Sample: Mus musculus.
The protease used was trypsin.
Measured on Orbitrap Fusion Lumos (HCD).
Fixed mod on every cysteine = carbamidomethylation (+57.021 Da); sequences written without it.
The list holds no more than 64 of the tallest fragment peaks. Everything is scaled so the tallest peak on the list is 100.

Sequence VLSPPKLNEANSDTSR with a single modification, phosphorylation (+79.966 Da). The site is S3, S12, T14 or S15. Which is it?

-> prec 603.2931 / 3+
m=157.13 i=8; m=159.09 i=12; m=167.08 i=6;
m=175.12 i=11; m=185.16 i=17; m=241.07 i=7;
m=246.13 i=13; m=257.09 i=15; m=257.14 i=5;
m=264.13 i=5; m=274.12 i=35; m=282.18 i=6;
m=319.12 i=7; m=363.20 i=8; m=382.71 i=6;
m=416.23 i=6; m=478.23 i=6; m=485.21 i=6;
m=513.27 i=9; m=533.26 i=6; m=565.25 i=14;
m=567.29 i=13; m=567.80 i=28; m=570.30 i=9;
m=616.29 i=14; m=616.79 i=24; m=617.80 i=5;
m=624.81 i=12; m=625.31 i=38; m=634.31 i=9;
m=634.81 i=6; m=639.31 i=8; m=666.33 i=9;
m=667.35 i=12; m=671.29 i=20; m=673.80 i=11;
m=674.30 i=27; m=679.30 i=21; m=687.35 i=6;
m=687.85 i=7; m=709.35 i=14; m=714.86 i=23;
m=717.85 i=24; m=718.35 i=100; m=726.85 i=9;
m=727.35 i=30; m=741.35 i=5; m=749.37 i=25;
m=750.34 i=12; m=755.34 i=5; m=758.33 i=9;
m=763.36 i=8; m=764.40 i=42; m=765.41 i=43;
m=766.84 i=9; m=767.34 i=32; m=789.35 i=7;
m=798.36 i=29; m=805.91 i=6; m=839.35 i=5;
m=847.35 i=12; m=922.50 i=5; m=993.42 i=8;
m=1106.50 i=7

Looking at y5 at 565.25, y6 at 679.30 and y13^2 at 714.86, the match is with S3, not with S12. The evidence from y5 at 565.25, y6 at 679.30 and y13^2 at 714.86 fits S3 and not T14. y5 at 565.25, y6 at 679.30 and y13^2 at 714.86 will fit S3 but will not fit S15. The position is S3, as in VLS(+79.97)PPKLNEANSDTSR.

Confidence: very high
What each peak is: 798.36 = y14^2, 749.37 = y14-98^2, 714.86 = y13^2, 679.30 = y6, 185.16 = a2, 565.25 = y5, 750.34 = y7, 175.12 = y1, 666.33 = y12^2, 363.20 = y3, 993.42 = y9, 1106.50 = y10, 789.35 = y14-18^2, 282.18 = b3-98, 478.23 = y4, 805.91 = y15-98^2, 617.80 = y11^2